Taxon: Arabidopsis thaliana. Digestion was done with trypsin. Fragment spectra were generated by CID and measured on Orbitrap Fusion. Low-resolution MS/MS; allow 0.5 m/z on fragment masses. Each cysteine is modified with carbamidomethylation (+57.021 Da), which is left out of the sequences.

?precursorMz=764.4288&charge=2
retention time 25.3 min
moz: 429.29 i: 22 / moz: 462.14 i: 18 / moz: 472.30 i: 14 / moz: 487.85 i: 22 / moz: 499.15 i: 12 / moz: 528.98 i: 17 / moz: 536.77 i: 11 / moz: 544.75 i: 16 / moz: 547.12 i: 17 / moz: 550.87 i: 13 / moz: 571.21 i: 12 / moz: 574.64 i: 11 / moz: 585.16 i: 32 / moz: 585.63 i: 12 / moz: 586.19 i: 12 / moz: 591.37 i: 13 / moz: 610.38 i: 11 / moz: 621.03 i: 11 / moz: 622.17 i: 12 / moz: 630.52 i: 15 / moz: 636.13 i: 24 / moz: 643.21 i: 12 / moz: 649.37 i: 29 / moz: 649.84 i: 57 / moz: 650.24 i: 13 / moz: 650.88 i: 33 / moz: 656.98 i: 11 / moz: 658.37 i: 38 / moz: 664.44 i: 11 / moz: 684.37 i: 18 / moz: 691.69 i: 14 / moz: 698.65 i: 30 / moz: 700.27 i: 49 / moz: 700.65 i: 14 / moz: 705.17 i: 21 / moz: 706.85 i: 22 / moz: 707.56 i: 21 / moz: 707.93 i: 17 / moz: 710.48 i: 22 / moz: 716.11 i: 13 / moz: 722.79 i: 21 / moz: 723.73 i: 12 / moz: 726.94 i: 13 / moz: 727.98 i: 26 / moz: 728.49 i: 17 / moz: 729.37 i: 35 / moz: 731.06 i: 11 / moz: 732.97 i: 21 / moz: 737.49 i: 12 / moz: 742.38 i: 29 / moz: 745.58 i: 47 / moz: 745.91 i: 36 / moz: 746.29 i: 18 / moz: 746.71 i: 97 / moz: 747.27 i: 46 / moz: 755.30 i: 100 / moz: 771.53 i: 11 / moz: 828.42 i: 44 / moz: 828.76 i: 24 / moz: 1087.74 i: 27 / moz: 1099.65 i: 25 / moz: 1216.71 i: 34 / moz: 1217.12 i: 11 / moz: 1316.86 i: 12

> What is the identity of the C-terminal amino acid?
Lysine, K.

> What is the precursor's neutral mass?
Neutral mass: 1526.843 Da; formula: (m/z − 1.00728) × 2.

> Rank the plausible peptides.
IVVEGSDGSVRPGKK - 99%

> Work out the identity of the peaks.
429.29 = y4+ | 684.37 = y6+ | 771.53 = y7+ | 828.42 = y8+ | 472.30 = y9++ | 1087.74 = y11+ | 1216.71 = y12+ | 658.37 = y13++ | 700.27 = b7+ | 1099.65 = b11+ | 585.16 = b6+ or y5+ | 755.30 = parent-H2O++